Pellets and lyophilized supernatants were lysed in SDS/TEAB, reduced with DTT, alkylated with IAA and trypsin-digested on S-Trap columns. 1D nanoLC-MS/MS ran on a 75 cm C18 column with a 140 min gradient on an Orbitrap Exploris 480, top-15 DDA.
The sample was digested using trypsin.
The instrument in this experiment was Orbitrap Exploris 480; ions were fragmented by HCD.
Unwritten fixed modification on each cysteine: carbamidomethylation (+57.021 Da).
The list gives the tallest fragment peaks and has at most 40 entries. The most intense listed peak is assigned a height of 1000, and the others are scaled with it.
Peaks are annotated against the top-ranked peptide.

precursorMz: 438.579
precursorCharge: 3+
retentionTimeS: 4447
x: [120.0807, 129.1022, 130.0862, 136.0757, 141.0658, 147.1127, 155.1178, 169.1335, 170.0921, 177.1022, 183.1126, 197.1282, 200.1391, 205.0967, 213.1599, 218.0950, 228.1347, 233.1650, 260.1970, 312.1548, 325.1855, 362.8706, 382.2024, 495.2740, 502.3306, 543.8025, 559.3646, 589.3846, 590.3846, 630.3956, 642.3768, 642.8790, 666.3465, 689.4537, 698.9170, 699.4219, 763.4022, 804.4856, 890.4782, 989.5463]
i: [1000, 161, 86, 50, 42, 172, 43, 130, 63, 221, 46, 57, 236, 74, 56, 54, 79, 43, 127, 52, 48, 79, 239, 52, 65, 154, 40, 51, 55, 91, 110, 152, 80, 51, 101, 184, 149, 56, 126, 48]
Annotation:
147.1127 → y1 +K
260.1970 → y2 +L
890.4782 → y7
989.5463 → y8 +V
495.2740 → y8++
543.8025 → y9++ +P
362.8706 → y9+++
228.1347 → b2 +NL
325.1855 → b3 +P
129.1022 → y1-H2O
130.0862 → y1-NH3
200.1391 → a2
312.1548 → internal PVD
Possible sequences:
  NLPVDMIDRLK	almost certain, 98%
Share of listed intensity explained: 30%
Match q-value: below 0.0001
Observed mass: 1312.715 Da
Stretches of unproven order: N1-L2, D5-R9